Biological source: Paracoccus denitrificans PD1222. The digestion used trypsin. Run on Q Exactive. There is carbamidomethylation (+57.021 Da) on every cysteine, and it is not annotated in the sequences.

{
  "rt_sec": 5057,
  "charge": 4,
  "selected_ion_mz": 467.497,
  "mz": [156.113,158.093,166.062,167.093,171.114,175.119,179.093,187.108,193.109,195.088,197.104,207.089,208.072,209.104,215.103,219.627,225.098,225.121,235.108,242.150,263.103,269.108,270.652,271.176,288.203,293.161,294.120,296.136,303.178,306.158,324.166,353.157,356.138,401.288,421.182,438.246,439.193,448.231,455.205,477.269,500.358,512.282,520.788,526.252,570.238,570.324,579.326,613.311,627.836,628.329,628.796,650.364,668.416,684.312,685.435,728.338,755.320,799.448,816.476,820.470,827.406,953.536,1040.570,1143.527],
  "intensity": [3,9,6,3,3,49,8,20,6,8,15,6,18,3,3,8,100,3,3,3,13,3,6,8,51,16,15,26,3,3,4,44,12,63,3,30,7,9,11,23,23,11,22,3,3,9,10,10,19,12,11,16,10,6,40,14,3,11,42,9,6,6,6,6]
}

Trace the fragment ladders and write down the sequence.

With a charge of 4+, the precursor at m/z 467.497 amounts to 1865.959 Da as a neutral molecule.

y ladder, starting at 19.018 for water plus a proton, read from the C-terminus:
y1 175.119: +156.101 = R
y2 288.203: +113.084 = L/I
y3 401.288: +113.085 = L/I
y4 500.358: +99.070 = V
y6 685.435: +185.077 = possibly A + N, or G + Q (order not shown)
y7 816.476: +131.041 = M
y8 953.536: +137.060 = H
y9 1040.570: +87.034 = S
Last y ion to whole peptide (MH+): 826.40 = unidentified residues

Reading the b ions from the N-terminus, with a proton (1.007) as the start:
b2 225.098: +224.091 = possibly H + S (order not shown)
b3 296.136: +71.038 = A
b4 353.157: +57.021 = G
b6 613.311: +260.154 = possibly F + L/I (order not shown)
b7 728.338: +115.027 = D
b8 827.406: +99.068 = V

Together the steps give (224.091 Da)AG(260.154 Da)DVSHM(185.077 Da)VLLR, with each open stretch written as its mass. L = Leu or Ile.

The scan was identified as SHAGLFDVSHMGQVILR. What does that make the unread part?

224.091 = SH (calculated 224.091)
260.154 = LF (calculated 260.152)
185.077 = GQ (calculated 185.080)
The peptide's calculated mass is 1865.957 Da.

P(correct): 0.99
Ion assignments: y1-NH3 158.093, int. GL 171.114, y1 175.119, int. VS 187.108, a2 197.104, b2-H2O 207.089, int. HA 209.104, int. DV 215.103, b2 225.098, int. FD-CO 235.108, int. AGL 242.150, int. FD 263.103, int. HM 269.108, y2-NH3 271.176, y2 288.203, b3 296.136, int. VSH-H2O 306.158, int. VSH 324.166, b4 353.157, int. SHM 356.138, y3 401.288, int. DVSH 439.193, b5-H2O 448.231, int. VSHM 455.205, y8^2+ 477.269, y4 500.358, y9^2+ 520.788, b10^2+ 526.252, y10^2+ 570.324, b6 613.311, y11^2+ 627.836, y6-NH3 668.416, b13^2+ 684.312, y6 685.435, b7 728.338, y7-NH3 799.448, y7 816.476, b8 827.406, y8 953.536, y9 1040.570